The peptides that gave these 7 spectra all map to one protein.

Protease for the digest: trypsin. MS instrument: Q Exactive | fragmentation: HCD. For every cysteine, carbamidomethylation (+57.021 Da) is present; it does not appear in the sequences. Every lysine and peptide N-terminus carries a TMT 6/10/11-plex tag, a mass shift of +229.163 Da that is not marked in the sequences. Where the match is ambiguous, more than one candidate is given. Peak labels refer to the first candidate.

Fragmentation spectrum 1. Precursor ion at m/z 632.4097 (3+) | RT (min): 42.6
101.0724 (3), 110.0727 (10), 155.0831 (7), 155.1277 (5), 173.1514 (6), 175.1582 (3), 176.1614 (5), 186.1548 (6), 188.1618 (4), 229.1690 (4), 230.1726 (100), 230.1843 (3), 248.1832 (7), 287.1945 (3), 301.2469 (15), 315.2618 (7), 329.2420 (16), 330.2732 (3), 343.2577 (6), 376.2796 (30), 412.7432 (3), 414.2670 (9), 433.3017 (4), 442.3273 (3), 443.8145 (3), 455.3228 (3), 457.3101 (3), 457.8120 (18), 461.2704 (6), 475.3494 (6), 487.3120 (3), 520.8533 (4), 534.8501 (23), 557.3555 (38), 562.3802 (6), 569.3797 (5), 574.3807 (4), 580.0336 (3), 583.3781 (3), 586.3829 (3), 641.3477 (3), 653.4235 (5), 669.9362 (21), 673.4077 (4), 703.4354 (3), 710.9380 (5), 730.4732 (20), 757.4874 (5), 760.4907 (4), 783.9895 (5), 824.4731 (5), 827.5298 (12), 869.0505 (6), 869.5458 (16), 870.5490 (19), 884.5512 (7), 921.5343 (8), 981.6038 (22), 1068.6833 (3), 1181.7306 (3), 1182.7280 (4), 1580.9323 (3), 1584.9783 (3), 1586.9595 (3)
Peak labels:
376.2796 → y1 +K
475.3494 → y2 +V
562.3802 → y3 +S
730.4732 → y5 +PA
827.5298 → y6 +P
414.2670 → y6(2+)
884.5512 → y7 +G
981.6038 → y8 +P
669.9362 → y9(2+) +K
783.9895 → y11(2+) +LD
329.2420 → b1 +V
442.3273 → b2 +L
557.3555 → b3 +D
457.8120 → b4(2+) +K
1068.6833 → b6 +PG
534.8501 → b6(2+)
583.3781 → b7(2+) +P
710.9380 → b10(2+) +PAS
301.2469 → a1
155.0831 → PG internal
455.3228 → KP internal
586.3829 → LDK internal
230.1726 → cleaved tag
Proposed peptide: VLDKPGPPASVK, 0.99

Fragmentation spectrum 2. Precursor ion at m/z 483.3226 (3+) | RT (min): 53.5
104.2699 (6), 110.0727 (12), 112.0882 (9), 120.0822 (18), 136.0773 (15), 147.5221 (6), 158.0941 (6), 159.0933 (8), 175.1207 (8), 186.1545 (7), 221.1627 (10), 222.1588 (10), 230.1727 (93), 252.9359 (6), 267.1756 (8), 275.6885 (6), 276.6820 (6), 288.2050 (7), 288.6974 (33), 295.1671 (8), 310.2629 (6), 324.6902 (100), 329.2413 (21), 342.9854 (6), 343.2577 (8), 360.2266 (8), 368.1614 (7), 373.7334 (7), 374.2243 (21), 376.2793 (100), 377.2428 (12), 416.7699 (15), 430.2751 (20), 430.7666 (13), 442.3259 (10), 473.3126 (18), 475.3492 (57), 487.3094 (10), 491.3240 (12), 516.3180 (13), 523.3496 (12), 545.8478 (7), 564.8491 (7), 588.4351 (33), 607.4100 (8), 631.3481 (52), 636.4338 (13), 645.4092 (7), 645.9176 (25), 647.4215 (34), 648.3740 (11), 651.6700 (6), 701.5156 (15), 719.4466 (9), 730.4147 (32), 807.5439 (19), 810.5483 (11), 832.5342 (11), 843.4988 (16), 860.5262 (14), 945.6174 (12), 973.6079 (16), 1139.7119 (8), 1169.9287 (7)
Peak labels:
376.2793 → y1 +K
475.3492 → y2 +V
588.4351 → y3 +I
701.5156 → y4 +I
377.2428 → b1 +F
267.1756 → b2(2+) +R
648.3740 → b3 +D
324.6902 → b3(2+)
374.2243 → b4(2+) +V
860.5262 → b5 +I
430.7666 → b5(2+)
973.6079 → b6 +I
487.3094 → b6(2+)
516.3180 → b2-NH3
631.3481 → b3-NH3
730.4147 → b4-NH3
843.4988 → b5-NH3
832.5342 → a5
945.6174 → a6
112.0882 → R-NH3 immonium
120.0822 → F immonium
230.1727 → cleaved tag
Proposed peptide: FRDVIIVK, 0.99

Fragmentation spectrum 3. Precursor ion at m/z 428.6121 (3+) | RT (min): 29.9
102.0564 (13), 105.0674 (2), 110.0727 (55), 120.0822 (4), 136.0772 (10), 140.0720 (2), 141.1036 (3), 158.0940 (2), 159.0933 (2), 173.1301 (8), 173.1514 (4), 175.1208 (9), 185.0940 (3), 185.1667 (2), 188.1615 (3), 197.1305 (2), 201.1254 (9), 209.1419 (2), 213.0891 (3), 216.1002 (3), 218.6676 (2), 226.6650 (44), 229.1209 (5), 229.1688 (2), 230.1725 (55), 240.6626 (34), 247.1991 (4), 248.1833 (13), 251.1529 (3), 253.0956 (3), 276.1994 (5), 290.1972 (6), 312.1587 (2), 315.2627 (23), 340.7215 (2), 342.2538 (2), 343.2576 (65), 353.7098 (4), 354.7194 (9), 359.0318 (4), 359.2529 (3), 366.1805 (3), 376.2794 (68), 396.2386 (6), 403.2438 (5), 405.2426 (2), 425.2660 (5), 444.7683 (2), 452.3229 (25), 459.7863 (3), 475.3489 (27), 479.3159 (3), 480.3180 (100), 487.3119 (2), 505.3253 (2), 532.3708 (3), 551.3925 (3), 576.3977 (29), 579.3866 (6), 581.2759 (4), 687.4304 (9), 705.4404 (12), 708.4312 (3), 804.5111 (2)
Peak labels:
376.2794 → y1 +K
475.3489 → y2 +V
576.3977 → y3 +T
705.4404 → y4 +E
804.5111 → y5 +V
343.2576 → b1 +L
480.3180 → b2 +H
240.6626 → b2(2+)
579.3866 → b3 +V
290.1972 → b3(2+)
708.4312 → b4 +E
354.7194 → b4(2+)
405.2426 → b5(2+) +T
359.2529 → y1-NH3
687.4304 → y4-H2O
396.2386 → b5-H2O(2+)
315.2627 → a1
452.3229 → a2
551.3925 → a3
173.1301 → TV-CO internal
201.1254 → TV internal
229.1209 → VE internal
366.1805 → HVE internal
102.0564 → E immonium
110.0727 → H immonium
230.1725 → cleaved tag
Proposed peptide: LHVETVK, 0.99

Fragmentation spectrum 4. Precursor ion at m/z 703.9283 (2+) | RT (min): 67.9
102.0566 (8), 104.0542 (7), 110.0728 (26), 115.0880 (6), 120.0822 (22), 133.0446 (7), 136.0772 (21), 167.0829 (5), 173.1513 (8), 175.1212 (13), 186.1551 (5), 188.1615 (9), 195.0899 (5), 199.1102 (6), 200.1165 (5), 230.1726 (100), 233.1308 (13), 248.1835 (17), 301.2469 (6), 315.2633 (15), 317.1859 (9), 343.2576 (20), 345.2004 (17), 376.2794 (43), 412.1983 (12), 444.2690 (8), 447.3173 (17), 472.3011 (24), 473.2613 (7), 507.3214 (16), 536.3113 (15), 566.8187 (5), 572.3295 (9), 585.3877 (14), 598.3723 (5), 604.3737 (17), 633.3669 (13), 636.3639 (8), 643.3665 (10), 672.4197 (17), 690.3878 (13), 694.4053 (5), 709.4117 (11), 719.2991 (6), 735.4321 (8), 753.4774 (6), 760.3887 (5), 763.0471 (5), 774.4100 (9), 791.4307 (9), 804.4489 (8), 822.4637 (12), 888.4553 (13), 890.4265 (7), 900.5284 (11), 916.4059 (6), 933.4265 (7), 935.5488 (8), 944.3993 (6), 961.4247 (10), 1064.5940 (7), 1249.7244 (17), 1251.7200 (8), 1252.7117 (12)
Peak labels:
376.2794 → y1 +K
507.3214 → y2 +M
636.3639 → y3 +E
735.4321 → y4 +V
822.4637 → y5 +S
935.5488 → y6 +L
1064.5940 → y7 +E
343.2576 → b1 +I
472.3011 → b2 +E
585.3877 → b3 +L
672.4197 → b4 +S
900.5284 → b6 +VE
804.4489 → y5-H2O
753.4774 → b5-H2O
315.2633 → a1
102.0566 → E immonium
104.0542 → M immonium
230.1726 → cleaved tag
Proposed peptide: IELSVEMK, 0.99

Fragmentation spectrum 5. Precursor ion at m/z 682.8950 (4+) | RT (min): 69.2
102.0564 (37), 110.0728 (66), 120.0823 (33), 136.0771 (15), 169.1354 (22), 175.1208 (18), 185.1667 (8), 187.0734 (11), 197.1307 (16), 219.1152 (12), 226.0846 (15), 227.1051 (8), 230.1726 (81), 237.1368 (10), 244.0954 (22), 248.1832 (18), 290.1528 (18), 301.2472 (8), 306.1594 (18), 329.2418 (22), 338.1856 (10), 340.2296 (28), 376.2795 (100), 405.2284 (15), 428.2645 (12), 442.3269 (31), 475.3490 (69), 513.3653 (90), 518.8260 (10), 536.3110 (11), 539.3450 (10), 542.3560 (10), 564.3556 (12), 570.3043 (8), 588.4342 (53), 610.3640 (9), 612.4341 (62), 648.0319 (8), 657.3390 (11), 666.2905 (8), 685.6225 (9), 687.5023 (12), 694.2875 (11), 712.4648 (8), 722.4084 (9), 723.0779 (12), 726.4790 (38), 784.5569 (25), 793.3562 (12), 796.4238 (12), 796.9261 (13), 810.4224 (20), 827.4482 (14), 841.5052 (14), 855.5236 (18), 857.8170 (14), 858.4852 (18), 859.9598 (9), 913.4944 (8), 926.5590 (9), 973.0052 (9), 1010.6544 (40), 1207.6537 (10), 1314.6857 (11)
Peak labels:
376.2795 → y1 +K
475.3490 → y2 +V
588.4342 → y3 +L
687.5023 → y4 +V
784.5569 → y5 +P
1010.6544 → y7 +PE
329.2418 → b1 +V
442.3269 → b2 +L
513.3653 → b3 +A
612.4341 → b4 +V
726.4790 → b5 +N
855.5236 → b6 +E
926.5590 → b7 +A
1314.6857 → b11
810.4224 → b14(2+) +PAH
859.9598 → b15(2+) +V
973.0052 → b17(2+) +PE
301.2472 → a1
169.1354 → VP-CO internal
187.0734 → GE internal
197.1307 → VP internal
226.0846 → NE-H2O internal
227.1051 → PE internal
237.1368 → HV internal
244.0954 → NE internal
306.1594 → PAH internal
405.2284 → PAHV internal
536.3110 → PEPVL internal
102.0564 → E immonium
110.0728 → H immonium
230.1726 → cleaved tag
Proposed peptide: VLAVNEAGESDPAHVPEPVLVK, 0.99

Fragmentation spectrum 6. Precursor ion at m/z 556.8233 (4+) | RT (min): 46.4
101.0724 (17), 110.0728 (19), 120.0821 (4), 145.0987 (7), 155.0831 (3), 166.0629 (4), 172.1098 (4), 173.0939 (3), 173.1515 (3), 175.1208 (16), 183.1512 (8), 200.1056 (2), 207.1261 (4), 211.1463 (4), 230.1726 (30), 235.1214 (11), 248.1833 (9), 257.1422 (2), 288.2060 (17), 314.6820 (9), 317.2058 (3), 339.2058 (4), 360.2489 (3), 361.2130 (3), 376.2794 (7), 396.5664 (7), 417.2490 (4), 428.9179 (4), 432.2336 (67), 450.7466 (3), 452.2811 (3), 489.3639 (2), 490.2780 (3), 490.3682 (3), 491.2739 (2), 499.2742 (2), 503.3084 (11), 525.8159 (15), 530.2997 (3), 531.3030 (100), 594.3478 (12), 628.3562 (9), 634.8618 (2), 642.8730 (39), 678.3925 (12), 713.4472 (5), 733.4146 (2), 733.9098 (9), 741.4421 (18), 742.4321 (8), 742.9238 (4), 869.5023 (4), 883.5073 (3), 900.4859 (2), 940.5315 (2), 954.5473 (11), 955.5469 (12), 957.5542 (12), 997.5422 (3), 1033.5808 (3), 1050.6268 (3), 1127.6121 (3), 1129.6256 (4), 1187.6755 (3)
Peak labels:
175.1208 → y1 +R
288.2060 → y2 +L
417.2490 → y3 +E
452.2811 → y5(2+) +KE
1050.6268 → y6 +F
525.8159 → y6(2+)
1187.6755 → y7 +H
594.3478 → y7(2+)
396.5664 → y7(3+)
642.8730 → y8(2+) +P
428.9179 → y8(3+)
678.3925 → y9(2+) +A
954.5473 → y14(2+)
317.2058 → b1 +S
432.2336 → b2 +D
531.3030 → b3 +V
628.3562 → b4 +P
741.4421 → b5 +I
869.5023 → b6 +Q
940.5315 → b7 +A
733.4146 → y10-H2O(2+)
733.9098 → y10-NH3(2+)
503.3084 → a3
713.4472 → a5
172.1098 → QA-CO internal
183.1512 → PI-CO internal
200.1056 → QA internal
207.1261 → PH-CO internal
211.1463 → PI internal
235.1214 → PH internal
339.2058 → PIQ internal
997.5422 → PHFKEE internal
101.0724 → Q immonium
110.0728 → H immonium
120.0821 → F immonium
230.1726 → cleaved tag
Proposed peptide: SDVPIQAPHFKEELR, 0.99

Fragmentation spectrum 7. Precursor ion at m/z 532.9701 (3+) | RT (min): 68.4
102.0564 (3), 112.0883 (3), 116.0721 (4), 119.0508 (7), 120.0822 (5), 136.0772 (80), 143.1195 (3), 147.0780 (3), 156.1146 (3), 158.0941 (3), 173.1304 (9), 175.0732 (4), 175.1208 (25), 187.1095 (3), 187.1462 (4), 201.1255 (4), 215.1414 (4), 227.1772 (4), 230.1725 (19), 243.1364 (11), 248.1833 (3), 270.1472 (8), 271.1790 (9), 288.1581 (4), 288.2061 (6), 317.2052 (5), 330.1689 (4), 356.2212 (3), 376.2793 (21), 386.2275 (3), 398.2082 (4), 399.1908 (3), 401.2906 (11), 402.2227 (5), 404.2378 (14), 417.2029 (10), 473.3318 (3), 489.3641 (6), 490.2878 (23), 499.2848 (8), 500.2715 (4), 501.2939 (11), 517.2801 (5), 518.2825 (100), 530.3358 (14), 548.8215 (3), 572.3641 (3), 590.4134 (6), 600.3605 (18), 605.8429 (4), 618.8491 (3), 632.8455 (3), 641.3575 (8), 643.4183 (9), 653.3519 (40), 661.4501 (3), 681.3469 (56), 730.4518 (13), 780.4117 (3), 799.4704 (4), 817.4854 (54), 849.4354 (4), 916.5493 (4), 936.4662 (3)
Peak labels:
175.1208 → y1 +R
288.2061 → y2 +L
401.2906 → y3 +I
530.3358 → y4 +E
643.4183 → y5 +L
730.4518 → y6 +S
817.4854 → y7 +S
916.5493 → y8 +V
317.2052 → b1 +S
404.2378 → b2 +S
518.2825 → b3 +N
681.3469 → b4 +Y
780.4117 → b5 +V
158.0941 → y1-NH3
271.1790 → y2-NH3
799.4704 → y7-H2O
386.2275 → b2-H2O
500.2715 → b3-H2O
849.4354 → b6-H2O
936.4662 → b7-H2O
490.2878 → a3
653.3519 → a4
147.0780 → SS-CO internal
173.1304 → SL-CO internal
175.0732 → SS internal
187.1095 → VS internal
201.1255 → SL internal
215.1414 → LE-CO internal
227.1772 → IL internal
243.1364 → LE internal
270.1472 → SSL-H2O internal
288.1581 → SSL internal
330.1689 → SLE internal
356.2212 → LEI internal
417.2029 → SSLE internal
102.0564 → E immonium
112.0883 → R-NH3 immonium
136.0772 → Y immonium
230.1725 → cleaved tag
Proposed peptide: SSNYVSSLEILR, 0.99

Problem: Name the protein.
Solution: Titin (Ttn, A2ASS6, Mus musculus).